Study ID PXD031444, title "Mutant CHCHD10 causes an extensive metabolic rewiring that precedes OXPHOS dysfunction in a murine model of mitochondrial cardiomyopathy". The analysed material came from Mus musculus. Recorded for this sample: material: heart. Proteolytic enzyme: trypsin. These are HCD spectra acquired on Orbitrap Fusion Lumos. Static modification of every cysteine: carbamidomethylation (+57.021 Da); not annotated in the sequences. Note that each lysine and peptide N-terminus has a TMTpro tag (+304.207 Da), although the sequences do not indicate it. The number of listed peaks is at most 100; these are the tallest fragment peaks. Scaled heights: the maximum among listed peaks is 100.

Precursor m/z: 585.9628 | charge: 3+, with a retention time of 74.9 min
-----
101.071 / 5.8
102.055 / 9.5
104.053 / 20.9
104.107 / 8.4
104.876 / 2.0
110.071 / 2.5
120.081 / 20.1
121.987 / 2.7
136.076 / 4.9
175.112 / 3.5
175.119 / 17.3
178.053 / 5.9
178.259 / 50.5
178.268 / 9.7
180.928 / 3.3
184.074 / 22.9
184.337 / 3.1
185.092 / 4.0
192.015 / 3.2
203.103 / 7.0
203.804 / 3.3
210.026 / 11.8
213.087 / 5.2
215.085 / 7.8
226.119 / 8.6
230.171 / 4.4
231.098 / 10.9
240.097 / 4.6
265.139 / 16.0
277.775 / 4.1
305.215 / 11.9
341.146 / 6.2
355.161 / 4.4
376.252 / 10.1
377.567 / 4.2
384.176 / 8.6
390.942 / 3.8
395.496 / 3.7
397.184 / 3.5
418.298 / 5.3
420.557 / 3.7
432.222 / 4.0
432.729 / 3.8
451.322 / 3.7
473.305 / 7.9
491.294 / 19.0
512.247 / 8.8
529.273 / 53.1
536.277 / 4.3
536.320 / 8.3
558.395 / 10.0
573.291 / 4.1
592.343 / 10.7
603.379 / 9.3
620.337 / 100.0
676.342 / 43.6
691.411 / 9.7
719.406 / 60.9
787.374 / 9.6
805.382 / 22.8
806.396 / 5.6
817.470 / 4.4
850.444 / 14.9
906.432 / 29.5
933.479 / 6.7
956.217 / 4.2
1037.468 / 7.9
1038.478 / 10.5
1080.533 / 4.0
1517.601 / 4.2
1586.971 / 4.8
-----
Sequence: WEVMTEFPQER - near certain, 99%
Modified residues: only the fixed ones
Calculated mass: 1754.8622 Da
Mass error: +2.5 ppm
Backbone bonds with an ion: 9 of 10
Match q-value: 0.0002
Taxon: Mus musculus
Measured neutral mass: 1754.867 Da
Peak labels: immonium Q at 101.071 | immonium E at 102.055 | immonium M at 104.053 | immonium F at 120.081 | y1 at 175.119 | int TE-28 at 203.103 | int TE-18 at 213.087 | int PQ at 226.119 | int TE at 231.098 | y4(2+) at 265.139 | tag ion at 305.215 | int PQE at 355.161 | y3 at 432.222 | b1 at 491.294 | y4-17 at 512.247 | y4 at 529.273 | a2 at 592.343 | b2 at 620.337 | y5 at 676.342 | a3 at 691.411 | b3 at 719.406 | y6-18 at 787.374 | y6 at 805.382 | b4 at 850.444 | y7 at 906.432 | b5-18 at 933.479 | y8 at 1037.468 | b6 at 1080.533